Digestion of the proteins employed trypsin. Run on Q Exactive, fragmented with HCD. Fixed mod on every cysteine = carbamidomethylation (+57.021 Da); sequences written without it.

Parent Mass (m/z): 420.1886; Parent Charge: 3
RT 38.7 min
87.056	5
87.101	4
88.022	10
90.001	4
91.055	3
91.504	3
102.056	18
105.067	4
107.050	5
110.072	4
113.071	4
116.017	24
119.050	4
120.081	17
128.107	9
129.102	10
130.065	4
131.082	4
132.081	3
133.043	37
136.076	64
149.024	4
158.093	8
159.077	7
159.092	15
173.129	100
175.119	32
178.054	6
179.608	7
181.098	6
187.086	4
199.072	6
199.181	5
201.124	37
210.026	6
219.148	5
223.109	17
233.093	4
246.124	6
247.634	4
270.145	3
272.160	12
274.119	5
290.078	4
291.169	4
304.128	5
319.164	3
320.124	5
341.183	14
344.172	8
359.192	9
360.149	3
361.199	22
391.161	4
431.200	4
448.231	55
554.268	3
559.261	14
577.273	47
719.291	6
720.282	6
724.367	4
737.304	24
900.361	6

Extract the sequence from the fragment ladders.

Given a precursor m/z of 420.1886 and a charge of 3+, the neutral mass equals 1257.544 Da.

The y series is read from the C-terminus and starts from water plus a proton (19.018):
y1 175.119: +156.101 = R
y2 361.199: +186.080 = W
y3 448.231: +87.032 = S
y4 577.273: +129.042 = E
y5 737.304: +160.031 = C(+57.02)
y6 900.361: +163.057 = Y
From the last y ion up to MH+: 358.19 = a gap, not read here

b-ion ladder, read starting at the N-terminus, from a single proton (1.007):
b2 201.124: +200.117 = a gap that fits L/I + S, or T + V (order open)
b3 272.160: +71.036 = A
b4 359.192: +87.032 = S

Reading, N- to C-terminus: [200.117]ASYCESWR (unresolved stretches are given as masses).

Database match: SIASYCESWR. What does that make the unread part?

Gap 200.117 -> SI (200.116)
Whole peptide: calculated 1257.545 Da, measured 1257.544.

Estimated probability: 99%
Labelled peaks: {"immonium E": 102.056, "int(AS-CO)": 131.082, "immonium C(cam)": 133.043, "immonium Y": 136.076, "y1-NH3": 158.093, "int(AS)": 159.077, "immonium W": 159.092, "a2": 173.129, "y1": 175.119, "b2": 201.124, "int(SW-CO)": 246.124, "b3": 272.160, "int(SW)": 274.119, "int(CE)": 290.078, "b4-H2O": 341.183, "y2-NH3": 344.172, "b4": 359.192, "y5-H2O++": 360.149, "y2": 361.199, "y3-NH3": 431.200, "y3": 448.231, "y4-H2O": 559.261, "y4": 577.273, "y5-H2O": 719.291, "y5-NH3": 720.282, "y5": 737.304, "y6": 900.361}